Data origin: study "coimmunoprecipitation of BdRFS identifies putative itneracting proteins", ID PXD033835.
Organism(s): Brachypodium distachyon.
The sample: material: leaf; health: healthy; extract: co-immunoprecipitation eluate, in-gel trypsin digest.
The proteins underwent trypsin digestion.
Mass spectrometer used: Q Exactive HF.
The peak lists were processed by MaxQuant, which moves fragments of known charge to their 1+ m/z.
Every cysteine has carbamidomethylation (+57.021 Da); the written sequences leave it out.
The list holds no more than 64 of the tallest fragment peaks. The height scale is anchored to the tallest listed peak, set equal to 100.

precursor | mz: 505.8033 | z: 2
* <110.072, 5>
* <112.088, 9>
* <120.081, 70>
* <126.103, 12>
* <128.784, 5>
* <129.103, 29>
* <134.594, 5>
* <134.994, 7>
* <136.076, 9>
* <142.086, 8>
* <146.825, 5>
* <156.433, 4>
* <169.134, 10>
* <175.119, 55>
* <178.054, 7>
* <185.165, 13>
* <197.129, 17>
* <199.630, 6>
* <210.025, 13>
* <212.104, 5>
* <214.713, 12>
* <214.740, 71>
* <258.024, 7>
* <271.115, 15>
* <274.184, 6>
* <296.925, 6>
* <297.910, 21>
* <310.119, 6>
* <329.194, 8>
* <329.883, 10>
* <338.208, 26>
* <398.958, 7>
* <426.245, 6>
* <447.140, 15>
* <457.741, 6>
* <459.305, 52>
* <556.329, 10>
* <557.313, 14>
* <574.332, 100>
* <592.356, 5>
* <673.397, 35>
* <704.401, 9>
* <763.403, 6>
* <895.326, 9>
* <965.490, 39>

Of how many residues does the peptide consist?
A total of 9 residues.

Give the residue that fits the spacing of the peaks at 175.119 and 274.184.
The gap equals 99.065 and corresponds to valine (V), which has a residue mass of 99.068.

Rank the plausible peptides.
(-17.03)-QILVDGKVR, 0.99

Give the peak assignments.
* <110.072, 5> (?)
* <112.088, 9> (imm R-NH3)
* <120.081, 70> (?)
* <126.103, 12> (?)
* <128.784, 5> (?)
* <129.103, 29> (?)
* <134.594, 5> (?)
* <134.994, 7> (?)
* <136.076, 9> (?)
* <142.086, 8> (?)
* <146.825, 5> (?)
* <156.433, 4> (?)
* <169.134, 10> (?)
* <175.119, 55> (y(1))
* <178.054, 7> (?)
* <185.165, 13> (?)
* <197.129, 17> (a(2))
* <199.630, 6> (?)
* <210.025, 13> (?)
* <212.104, 5> (?)
* <214.713, 12> (?)
* <214.740, 71> (?)
* <258.024, 7> (?)
* <271.115, 15> (?)
* <274.184, 6> (y(2))
* <296.925, 6> (?)
* <297.910, 21> (?)
* <310.119, 6> (?)
* <329.194, 8> (?)
* <329.883, 10> (?)
* <338.208, 26> (b(3))
* <398.958, 7> (?)
* <426.245, 6> (?)
* <447.140, 15> (?)
* <457.741, 6> (?)
* <459.305, 52> (y(4))
* <556.329, 10> (?)
* <557.313, 14> (?)
* <574.332, 100> (y(5))
* <592.356, 5> (?)
* <673.397, 35> (y(6))
* <704.401, 9> (?)
* <763.403, 6> (?)
* <895.326, 9> (?)
* <965.490, 39> (?)

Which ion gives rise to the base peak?
At m/z 574.332 the ion is y(5), which denotes the last 5 residues (DGKVR), charge 1+.